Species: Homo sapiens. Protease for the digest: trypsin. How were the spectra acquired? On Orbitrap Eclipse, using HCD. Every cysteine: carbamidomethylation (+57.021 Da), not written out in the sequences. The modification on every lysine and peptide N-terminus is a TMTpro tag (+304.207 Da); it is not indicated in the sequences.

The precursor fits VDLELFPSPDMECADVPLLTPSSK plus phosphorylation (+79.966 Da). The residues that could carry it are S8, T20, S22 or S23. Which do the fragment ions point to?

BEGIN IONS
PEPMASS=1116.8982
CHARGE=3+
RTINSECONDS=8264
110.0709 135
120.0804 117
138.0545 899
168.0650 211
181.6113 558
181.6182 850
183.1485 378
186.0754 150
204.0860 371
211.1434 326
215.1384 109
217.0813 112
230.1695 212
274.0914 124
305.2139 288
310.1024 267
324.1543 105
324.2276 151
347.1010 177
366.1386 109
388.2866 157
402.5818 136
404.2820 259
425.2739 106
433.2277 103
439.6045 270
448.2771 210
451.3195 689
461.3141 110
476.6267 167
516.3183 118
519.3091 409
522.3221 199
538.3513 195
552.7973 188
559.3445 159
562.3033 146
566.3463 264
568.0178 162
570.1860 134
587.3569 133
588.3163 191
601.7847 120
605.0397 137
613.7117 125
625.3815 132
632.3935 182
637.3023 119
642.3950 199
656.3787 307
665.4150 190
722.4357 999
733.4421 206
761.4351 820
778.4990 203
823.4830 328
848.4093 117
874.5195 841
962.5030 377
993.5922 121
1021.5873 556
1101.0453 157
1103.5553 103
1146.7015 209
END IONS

Assigned site S8: VDLELFPS[Phospho]PDMECADVPLLTPSSK. y5 at 823.4830 and y8 at 1146.7015 can be matched with the modification on S8, but not with it on T20. Localization to S8 is in line with y4 at 722.4357, y5 at 823.4830 and y8 at 1146.7015; localization to S22 is not. ion(s): y4 at 722.4357, y5 at 823.4830 and y8 at 1146.7015 | fits: S8 | does not fit: S23.

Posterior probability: 90%
Assigned peaks:
  120.0804 F immonium
  305.2139 whole tag
  324.2276 PLL internal
  347.1010 CAD internal
  404.2820 b1
  425.2739 PLLT internal
  451.3195 y1
  516.3183 y7-H2O++
  519.3091 b2
  538.3513 y2
  625.3815 y3
  632.3935 b3
  722.4357 y4
  733.4421 a4
  761.4351 b4
  823.4830 y5
  874.5195 b5
  993.5922 a6
  1021.5873 b6
  1146.7015 y8